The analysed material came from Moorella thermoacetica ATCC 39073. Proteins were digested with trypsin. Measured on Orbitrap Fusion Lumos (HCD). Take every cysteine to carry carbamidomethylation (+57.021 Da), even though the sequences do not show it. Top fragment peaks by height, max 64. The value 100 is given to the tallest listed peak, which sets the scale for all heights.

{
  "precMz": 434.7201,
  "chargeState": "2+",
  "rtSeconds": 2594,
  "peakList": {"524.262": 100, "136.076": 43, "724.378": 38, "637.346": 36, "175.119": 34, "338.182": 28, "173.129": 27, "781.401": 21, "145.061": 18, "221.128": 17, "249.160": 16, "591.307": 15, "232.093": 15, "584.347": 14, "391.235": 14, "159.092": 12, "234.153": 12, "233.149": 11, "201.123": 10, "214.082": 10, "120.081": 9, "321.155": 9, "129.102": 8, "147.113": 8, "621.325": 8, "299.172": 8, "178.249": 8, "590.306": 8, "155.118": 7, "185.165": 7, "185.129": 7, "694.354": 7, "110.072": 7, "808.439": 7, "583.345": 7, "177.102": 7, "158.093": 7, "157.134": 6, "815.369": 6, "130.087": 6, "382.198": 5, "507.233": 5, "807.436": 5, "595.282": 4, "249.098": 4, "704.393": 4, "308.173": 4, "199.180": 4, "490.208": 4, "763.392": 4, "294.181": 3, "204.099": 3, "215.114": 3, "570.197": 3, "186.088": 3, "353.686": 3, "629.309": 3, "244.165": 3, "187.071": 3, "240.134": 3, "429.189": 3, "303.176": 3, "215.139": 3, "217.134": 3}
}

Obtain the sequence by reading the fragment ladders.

The precursor at m/z 434.7201, charge 2+, has a neutral mass of 867.426 Da.

The y series is read from the C-terminus and starts from water plus a proton (19.018):
y1 175.119: +156.101 = R
y2 338.182: +163.063 = Y
y3 524.262: +186.080 = W
y4 637.346: +113.084 = L/I
y5 724.378: +87.032 = S
y6 781.401: +57.023 = G
Delta (MH+ - last y): 87.03 = S

b ions read from the N-terminal end; the starting point is a proton (1.007):
b2 145.061: +144.054 = a gap that could be G + S
b3 232.093: +87.032 = S

The peptide SGSLWYR is the match, with a theoretical mass of 867.424 Da. These steps cannot tell L from I.

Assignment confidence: high
Fragment ions:
y3	524.26
Y immonium	136.08
y5	724.38
y4	637.35
y1	175.12
y2	338.18
internal SL-CO	173.13
y6	781.40
b2	145.06
b3	232.09
W immonium	159.09
internal SL	201.12
b3-H2O	214.08
y2-NH3	321.16
y1-NH3	158.09
y6-H2O++	382.20
y3-NH3	507.23
y6-H2O	763.39
a3	204.10
y5-H2O++	353.69